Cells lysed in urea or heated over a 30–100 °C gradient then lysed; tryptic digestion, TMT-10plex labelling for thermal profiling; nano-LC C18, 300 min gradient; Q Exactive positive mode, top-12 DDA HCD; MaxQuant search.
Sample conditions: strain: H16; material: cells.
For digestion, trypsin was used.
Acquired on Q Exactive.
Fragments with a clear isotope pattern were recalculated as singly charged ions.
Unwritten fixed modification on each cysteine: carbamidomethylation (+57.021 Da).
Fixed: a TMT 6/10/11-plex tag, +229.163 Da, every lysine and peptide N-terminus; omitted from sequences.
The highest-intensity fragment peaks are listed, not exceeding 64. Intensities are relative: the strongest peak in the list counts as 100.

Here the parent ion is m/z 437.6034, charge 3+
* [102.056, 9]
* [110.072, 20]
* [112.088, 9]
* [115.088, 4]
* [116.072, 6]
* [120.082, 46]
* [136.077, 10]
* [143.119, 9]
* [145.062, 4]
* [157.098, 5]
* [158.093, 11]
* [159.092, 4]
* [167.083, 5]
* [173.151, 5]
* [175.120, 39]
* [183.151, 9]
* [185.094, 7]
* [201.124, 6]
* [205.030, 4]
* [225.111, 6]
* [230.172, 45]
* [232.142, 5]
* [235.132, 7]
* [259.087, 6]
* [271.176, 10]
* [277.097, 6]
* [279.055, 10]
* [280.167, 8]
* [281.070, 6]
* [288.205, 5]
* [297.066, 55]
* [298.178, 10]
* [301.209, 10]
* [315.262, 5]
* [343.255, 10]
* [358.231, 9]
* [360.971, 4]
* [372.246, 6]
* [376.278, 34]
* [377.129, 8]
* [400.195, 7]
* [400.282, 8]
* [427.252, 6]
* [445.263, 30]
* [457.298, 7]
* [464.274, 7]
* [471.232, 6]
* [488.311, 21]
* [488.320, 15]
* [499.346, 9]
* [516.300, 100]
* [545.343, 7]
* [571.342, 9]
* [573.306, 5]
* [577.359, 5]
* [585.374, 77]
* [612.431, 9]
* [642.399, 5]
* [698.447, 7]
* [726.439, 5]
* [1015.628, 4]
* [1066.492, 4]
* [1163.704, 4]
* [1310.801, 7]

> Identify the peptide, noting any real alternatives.
GASAPLPSLLR, probability 0.99

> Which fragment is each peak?
112.09: immonium R-NH3; 158.09: y1-NH3; 175.12: y1; 230.17: intact tag; 271.18: y2-NH3; 280.17: LPS-H2O internal; 288.21: y2; 298.18: LPS internal; 358.23: b2; 427.25: b3-H2O; 445.26: b3; 488.32: y4; 516.30: b4; 585.37: y5; 698.45: a6; 726.44: b6; 1310.80: precursor

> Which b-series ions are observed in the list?
b2, b3, b4 and b6.